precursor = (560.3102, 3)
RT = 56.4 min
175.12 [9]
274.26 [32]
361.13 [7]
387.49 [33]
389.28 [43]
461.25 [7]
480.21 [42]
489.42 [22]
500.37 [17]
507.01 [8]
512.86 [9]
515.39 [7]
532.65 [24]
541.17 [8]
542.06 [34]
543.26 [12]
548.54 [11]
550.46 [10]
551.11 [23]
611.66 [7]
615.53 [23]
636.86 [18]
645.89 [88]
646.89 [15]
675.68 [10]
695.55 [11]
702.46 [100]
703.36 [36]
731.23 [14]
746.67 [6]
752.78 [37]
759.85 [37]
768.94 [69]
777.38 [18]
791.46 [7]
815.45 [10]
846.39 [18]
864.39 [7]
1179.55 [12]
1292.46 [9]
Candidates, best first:
1. AAFVPYGASISDLIVR (0.99)
Monoisotopic mass: 1677.9090 Da
Precursor mass error: -0.1 ppm
Bond coverage: 11 of 15
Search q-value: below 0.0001
Precursor neutral mass: 1677.909 Da
Order not fixed by the main ion series: P5-A8
Explained peaks: y6 = 702.46, y12 2+ = 645.89, y14 2+ = 768.94, b4 or b8 2+ = 389.28, b10-H2O 2+ = 480.21, b15 2+ = 752.78, y6 isotope = 703.36, y3 = 387.49, y2 = 274.26, b11 2+ = 532.65, y5 = 615.53, b10 2+ = 489.42, y12-H2O 2+ = 636.86, b9-H2O = 846.39, b8 = 777.38, y4 = 500.37, b12 = 1179.55, y13 2+ = 695.55, y7 = 815.45, y1 = 175.12, y10-H2O 2+ = 507.01, a4 = 361.13, b9 = 864.39

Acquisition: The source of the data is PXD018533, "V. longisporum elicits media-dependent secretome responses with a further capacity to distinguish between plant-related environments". The sample is from Verticillium longisporum. Recorded for this sample: strain: Vl43; material: culture supernatant (exoproteome); medium: simulated xylem medium; time: 4 days in test medium after 4 days pre-culture. Cleavage enzyme: trypsin. Measured on LTQ Orbitrap Velos (CID). The fragment scans are low resolution (about ±0.5 m/z).